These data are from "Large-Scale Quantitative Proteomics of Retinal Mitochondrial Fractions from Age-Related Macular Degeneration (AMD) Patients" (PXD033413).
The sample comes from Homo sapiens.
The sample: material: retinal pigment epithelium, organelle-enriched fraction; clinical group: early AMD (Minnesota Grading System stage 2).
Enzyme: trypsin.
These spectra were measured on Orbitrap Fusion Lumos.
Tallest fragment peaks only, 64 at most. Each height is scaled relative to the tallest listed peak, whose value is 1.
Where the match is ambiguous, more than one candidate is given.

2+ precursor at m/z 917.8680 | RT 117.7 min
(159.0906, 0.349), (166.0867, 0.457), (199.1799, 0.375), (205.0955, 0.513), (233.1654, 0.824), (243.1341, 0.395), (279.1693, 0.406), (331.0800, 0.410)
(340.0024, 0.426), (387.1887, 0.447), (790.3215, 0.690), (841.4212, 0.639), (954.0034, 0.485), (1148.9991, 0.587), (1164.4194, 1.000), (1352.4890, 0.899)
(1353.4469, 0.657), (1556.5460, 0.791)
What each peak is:
166.0867 → y1
279.1693 → y2
387.1887 → b3
1164.4194 → b10
1352.4890 → b12
1556.5460 → b14
What it could be: {"KEESEESDDDMGFGLF": "90%"}
PTMs: none
Precursor mass error: -2.0 ppm
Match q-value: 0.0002
Specificity: one end was not made by the enzyme
Residues whose order the peaks leave open: K1-E3, S4-D10, M11-G12, F13-G14